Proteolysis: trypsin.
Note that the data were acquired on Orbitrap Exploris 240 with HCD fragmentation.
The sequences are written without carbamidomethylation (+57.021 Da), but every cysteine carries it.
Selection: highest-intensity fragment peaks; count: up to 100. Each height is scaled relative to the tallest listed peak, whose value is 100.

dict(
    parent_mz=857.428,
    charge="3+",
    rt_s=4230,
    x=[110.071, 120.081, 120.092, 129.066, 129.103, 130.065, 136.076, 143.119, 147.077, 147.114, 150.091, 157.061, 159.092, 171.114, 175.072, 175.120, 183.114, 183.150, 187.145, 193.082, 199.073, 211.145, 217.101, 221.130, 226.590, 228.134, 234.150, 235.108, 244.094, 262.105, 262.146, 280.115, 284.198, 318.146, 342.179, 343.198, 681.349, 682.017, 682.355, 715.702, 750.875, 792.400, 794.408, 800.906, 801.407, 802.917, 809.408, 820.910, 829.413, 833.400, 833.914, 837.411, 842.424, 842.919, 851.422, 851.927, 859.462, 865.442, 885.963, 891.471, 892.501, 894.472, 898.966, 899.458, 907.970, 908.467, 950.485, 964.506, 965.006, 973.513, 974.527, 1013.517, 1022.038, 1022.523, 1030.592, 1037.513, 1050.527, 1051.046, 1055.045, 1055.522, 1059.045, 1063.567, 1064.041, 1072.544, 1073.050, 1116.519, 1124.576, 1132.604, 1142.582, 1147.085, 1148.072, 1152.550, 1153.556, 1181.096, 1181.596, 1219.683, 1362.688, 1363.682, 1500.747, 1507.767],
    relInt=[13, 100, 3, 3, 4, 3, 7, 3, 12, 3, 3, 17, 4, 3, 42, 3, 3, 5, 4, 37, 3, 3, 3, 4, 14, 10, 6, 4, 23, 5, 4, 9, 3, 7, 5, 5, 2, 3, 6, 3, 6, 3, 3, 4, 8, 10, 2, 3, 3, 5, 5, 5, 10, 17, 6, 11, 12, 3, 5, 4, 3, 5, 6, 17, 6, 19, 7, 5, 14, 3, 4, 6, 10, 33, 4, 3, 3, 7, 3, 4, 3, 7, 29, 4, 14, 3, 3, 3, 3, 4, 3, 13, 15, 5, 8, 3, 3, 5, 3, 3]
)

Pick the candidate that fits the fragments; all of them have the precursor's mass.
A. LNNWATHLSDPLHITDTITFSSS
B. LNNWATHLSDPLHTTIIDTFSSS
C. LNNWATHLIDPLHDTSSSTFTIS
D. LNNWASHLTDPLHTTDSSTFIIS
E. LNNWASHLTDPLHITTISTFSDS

B
A count of matched b and y ions gives 11 for A, 15 for B, 6 for C, 7 for D and 7 for E.

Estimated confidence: 0.99
Identified fragments:
y2 +SS 193.082
y3 +S 280.115
b2 +LN 228.134
b3 +N 342.179
b7 837.411
b8 +L 950.485
b9 +S 1037.513
b10 +D 1152.550
b12 +PL 1362.688
b14++ +HT 800.906
b15++ +T 851.422
b16++ +I 907.970
b17++ +I 964.506
b18++ +D 1022.038
b19++ +T 1072.544
y2-H2O 175.072
y3-H2O 262.105
b15-H2O++ 842.424
b15-NH3++ 842.919
b16-H2O++ 898.966
b16-NH3++ 899.458
b18-NH3++ 1013.517
b19-NH3++ 1064.041
b21-NH3++ 1181.096
a7 809.408
internal PL-CO 183.150
internal PL 211.145
internal FS 235.108
H immonium 110.071
F immonium 120.081
W immonium 159.092
b15++ 13C 851.927
b10 13C 1153.556
b21-NH3++ 13C 1181.596
b12 13C 1363.682